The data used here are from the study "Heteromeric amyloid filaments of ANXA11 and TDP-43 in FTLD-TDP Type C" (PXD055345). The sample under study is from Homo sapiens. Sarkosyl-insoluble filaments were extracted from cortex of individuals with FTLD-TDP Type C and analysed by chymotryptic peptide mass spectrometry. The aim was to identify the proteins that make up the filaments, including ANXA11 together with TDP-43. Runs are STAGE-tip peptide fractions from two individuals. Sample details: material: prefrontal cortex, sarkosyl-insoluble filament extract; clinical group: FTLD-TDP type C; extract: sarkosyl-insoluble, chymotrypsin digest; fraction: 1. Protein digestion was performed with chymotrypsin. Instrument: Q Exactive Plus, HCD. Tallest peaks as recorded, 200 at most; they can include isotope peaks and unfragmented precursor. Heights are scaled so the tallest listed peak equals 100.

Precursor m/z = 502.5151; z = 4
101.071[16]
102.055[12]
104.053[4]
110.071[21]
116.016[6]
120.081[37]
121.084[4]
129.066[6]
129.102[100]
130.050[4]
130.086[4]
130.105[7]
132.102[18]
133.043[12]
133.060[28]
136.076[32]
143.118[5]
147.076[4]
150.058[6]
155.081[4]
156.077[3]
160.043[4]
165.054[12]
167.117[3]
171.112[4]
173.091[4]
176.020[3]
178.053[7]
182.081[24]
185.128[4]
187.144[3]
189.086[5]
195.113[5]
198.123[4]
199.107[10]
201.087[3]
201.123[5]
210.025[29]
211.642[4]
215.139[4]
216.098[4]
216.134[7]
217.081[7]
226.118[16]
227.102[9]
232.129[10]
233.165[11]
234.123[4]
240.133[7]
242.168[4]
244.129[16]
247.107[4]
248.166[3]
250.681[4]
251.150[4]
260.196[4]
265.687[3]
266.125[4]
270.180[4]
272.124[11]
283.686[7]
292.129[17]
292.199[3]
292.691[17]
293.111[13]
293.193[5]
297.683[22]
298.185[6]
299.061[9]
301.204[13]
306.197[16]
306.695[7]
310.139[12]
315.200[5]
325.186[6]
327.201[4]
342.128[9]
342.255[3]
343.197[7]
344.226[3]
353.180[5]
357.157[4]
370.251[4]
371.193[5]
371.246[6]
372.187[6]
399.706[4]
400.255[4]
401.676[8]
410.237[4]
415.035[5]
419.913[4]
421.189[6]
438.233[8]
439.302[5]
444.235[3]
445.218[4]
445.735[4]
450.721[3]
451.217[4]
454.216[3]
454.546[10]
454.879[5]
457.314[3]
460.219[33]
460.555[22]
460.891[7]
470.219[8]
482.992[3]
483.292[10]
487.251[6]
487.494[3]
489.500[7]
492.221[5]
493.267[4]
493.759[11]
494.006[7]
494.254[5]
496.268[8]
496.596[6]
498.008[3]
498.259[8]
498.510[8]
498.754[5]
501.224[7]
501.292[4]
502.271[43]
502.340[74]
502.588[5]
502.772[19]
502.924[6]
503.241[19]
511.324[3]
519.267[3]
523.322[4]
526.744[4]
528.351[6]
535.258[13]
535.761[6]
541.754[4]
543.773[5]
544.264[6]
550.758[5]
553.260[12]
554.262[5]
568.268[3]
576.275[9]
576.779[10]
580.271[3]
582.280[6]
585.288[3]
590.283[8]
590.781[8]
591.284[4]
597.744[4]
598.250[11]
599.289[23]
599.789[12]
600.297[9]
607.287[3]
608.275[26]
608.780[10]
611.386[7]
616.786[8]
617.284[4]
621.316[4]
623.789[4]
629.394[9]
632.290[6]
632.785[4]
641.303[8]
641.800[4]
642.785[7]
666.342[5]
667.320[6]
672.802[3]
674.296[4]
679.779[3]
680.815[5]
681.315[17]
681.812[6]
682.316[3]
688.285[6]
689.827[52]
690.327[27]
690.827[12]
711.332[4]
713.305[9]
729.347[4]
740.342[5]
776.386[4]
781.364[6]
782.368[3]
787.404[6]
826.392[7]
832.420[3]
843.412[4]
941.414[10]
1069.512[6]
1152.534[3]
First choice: KSKLATPEDKQDIDKQY (99%)
Mods: none; Elemental formula: C87H143N23O31; Calculated mass: 2006.0320 Da; Precursor mass error: -0.4 ppm; Share of listed intensity explained: 30%; Bond coverage: 14 of 16; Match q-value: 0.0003; Organism: Homo sapiens
Assignments:
immonium Q 101.071
immonium E 102.055
immonium Y 136.076
y(1) 182.081
b(2)-H2O 198.123
b(2)-NH3 199.107
b(2) 216.134
y(2)-H2O 292.129
y(2)-NH3 293.111
b(6)-H2O++ 306.197
b(6)-H2O++ isotope 306.695
y(2) 310.139
b(6)++ 315.200
b(3)-NH3 327.201
PED internal 342.128
b(3) 344.226
DKQ internal 372.187
SKLA internal 400.255
y(3) 438.233
b(4)-H2O 439.302
b(4) 457.314
y(11)+++ 460.219
y(11)+++ isotope 460.555
y(11)+++ 2nd isotope 460.891
PEDK internal 470.219
p-H2O++++ 498.008
p-NH3++++ 498.259
p-NH3++++ isotope 498.510
b(5)-NH3 511.324
y(8)++ 519.267
b(5) 528.351
y(4) 553.260
y(4) isotope 554.262
y(9)-NH3++ 568.268
y(9)++ 576.779
b(6)-H2O 611.386
b(6) 629.394
y(10)-H2O++ 632.290
y(10)++ 641.303
y(10)++ isotope 641.800
y(5) 666.342
y(11)-H2O++ 680.815
y(11)-NH3++ 681.315
y(11)-NH3++ isotope 681.812
y(11)-NH3++ 2nd isotope 682.316
y(11)++ 689.827
y(11)++ isotope 690.327
y(11)++ 2nd isotope 690.827
PEDKQD internal 713.305
y(12)++ 740.342
y(6) 781.364
y(6) isotope 782.368
y(14)++ 832.420